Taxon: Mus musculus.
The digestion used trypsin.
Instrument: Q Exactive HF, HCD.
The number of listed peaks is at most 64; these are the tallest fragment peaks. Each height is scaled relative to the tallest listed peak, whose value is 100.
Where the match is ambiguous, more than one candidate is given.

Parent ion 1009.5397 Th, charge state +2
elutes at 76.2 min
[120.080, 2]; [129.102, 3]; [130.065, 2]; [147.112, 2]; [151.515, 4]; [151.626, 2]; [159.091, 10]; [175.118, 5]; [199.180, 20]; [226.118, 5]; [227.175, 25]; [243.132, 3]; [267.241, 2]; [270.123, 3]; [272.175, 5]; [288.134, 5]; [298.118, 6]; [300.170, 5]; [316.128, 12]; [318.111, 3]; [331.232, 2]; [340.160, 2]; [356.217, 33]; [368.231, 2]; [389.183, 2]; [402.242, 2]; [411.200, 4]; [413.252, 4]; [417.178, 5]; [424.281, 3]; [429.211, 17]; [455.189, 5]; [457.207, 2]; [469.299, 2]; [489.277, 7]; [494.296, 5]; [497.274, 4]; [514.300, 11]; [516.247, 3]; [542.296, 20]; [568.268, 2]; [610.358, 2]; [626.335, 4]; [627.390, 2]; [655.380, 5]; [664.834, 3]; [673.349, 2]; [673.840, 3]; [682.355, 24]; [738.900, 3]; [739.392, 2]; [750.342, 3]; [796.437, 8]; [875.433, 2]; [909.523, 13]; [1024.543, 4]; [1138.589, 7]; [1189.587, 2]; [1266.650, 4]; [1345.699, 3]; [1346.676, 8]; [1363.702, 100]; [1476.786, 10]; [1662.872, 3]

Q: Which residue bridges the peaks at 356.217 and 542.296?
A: A residue mass of 186.079, that of tryptophan (W), matches the observed gap of 186.079.

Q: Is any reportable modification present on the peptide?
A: No.

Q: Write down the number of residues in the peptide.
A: It has 17 residues.

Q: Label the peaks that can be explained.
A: 175.12 y1 | 402.24 y3 | 489.28 y4 | 626.34 y5 | 796.44 y7 | 909.52 y8 | 1024.54 y9 | 1138.59 y10 | 1266.65 y11 | 1363.70 y12 | 682.36 y12++ | 1476.79 y13 | 738.90 y13++ | 1662.87 y14 | 227.18 b2 | 356.22 b3 | 542.30 b4 | 655.38 b5 | 1345.70 y12-H2O | 1346.68 y12-NH3 | 673.35 y12-H2O++ | 673.84 y12-NH3++ | 199.18 a2 | 514.30 a4 | 226.12 int. PQ | 243.13 int. IE | 272.18 int. WL-CO | 288.13 int. EW-CO | 298.12 int. EW-H2O | 300.17 int. WL | 316.13 int. EW | 340.16 int. PQN | 411.20 int. IEW-H2O | 429.21 int. IEW | 455.19 int. PQND | 568.27 int. PQNDL | 159.09 imm(W)

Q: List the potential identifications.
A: LIEWLPQNDLLGHSNIR [confident]

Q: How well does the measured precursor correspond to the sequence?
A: Taking 1009.5445 as the calculated m/z, the error equals -4.8 ppm.

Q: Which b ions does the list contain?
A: b2, b3, b4 and b5.